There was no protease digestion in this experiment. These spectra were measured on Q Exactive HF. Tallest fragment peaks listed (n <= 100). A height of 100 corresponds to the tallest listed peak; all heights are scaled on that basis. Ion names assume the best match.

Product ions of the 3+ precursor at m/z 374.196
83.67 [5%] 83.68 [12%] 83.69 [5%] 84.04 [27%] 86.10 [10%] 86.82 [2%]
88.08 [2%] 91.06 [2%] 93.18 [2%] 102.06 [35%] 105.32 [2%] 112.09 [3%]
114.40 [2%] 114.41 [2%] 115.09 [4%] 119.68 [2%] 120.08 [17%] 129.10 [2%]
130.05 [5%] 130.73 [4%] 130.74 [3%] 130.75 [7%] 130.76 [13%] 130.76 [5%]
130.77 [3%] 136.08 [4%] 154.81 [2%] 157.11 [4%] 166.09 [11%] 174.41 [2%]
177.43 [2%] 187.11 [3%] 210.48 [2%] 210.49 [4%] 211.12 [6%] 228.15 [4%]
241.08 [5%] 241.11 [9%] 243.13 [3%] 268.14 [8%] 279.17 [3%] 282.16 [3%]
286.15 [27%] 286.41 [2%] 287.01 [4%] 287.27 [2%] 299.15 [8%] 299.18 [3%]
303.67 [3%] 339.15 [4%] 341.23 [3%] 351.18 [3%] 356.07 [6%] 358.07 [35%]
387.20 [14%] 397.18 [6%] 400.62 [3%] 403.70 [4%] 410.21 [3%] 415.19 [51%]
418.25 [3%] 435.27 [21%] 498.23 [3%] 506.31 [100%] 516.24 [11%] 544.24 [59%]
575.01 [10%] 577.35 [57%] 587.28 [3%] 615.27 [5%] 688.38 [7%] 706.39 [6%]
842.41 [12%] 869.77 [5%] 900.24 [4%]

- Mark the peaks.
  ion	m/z
y1 +F	166.09
y2 +L	279.17
y3 +R	435.27
y4 +A	506.31
y5 +A	577.35
y6 +E	706.39
b2 +RE	286.15
b3 +E	415.19
b4 +E	544.24
b5 +A	615.27
b7 +AR	842.41
y3-NH3	418.25
y6-H2O	688.38
b2-H2O	268.14
b3-H2O	397.18
a3	387.20
a4	516.24
a5	587.28
internal-AR	228.15
internal-AAR	299.18
internal-ARL	341.23
immonium E-H2O	84.04
immonium L/I	86.10
immonium E	102.06
immonium R-NH3	112.09
immonium F	120.08

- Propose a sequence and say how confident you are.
  REEEAARLF (prob. 99%)

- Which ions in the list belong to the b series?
  b2, b3, b4, b5 and b7.

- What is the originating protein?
  Tribbles homolog 1 (TRIB1, Q96RU8), residues 178 to 186; number of other genes with the same peptide: 1.

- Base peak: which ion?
  m/z 506.31 is identified as y4, representing the last 4 residues (ARLF), charge 1+.

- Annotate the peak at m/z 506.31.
  Ion: y4. m/z: 506.31. Corresponds to the last 4 residues (ARLF), charge 1+.